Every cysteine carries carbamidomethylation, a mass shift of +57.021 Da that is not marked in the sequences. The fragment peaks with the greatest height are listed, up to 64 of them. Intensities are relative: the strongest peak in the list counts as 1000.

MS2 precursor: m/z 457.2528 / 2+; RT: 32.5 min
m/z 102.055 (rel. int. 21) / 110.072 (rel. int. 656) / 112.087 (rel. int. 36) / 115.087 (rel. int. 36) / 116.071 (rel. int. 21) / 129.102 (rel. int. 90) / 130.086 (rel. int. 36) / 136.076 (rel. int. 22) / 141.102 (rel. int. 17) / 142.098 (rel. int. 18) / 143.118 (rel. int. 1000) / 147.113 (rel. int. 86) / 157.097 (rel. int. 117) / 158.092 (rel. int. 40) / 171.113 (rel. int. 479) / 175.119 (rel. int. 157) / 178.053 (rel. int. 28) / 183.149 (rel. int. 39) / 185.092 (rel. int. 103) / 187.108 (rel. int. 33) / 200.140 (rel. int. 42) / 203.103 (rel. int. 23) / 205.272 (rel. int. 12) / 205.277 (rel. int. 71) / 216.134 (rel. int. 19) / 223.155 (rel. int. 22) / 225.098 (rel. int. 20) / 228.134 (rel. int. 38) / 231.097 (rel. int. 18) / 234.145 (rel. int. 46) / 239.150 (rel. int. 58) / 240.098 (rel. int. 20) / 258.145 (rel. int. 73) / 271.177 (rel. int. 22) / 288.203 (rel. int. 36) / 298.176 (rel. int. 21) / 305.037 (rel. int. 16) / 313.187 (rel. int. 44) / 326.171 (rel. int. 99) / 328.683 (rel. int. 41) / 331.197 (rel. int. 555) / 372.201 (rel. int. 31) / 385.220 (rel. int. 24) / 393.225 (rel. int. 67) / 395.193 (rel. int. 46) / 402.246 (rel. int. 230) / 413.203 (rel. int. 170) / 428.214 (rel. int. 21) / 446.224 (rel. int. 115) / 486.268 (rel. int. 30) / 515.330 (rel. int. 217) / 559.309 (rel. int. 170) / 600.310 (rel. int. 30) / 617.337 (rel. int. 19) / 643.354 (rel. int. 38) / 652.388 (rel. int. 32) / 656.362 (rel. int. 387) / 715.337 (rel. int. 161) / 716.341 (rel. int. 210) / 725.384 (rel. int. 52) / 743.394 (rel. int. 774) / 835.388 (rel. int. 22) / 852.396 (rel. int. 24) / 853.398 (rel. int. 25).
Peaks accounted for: 147.113 y1 | 234.145 y2 | 331.197 y3 | 446.224 y4 | 559.309 y5 | 656.362 y6 | 328.683 y6²⁺ | 743.394 y7 | 372.201 y7²⁺ | 171.113 b2 | 258.145 b3 | 129.102 y1-H2O | 130.086 y1-NH3 | 216.134 y2-H2O | 313.187 y3-H2O | 428.214 y4-H2O | 725.384 y7-H2O | 143.118 a2 | 157.097 int(SP-CO) | 185.092 int(SP) | 187.108 int(VS) | 298.176 int(SPL) | 326.171 int(PLD) | 413.203 int(SPLD)
Interpretation: AVSPLDPSK
Confidence in the match: 99%
Modified residues: none; Mass error: -0.7 ppm; Share of listed intensity explained: 63%; Backbone bonds with an ion: 7 of 8; From protein: AT-rich interactive domain-containing protein 5B (ARID5B, Q14865); Residues: 1030-1038; Species: Homo sapiens; Stretches of unproven order: A1-V2

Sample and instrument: Sample organism: Homo sapiens. Sample conditions: strain: U2OS; material: cells; method: Q Exactive HF; fraction: F1. Enzyme used for proteolysis: trypsin. Frag. method: HCD.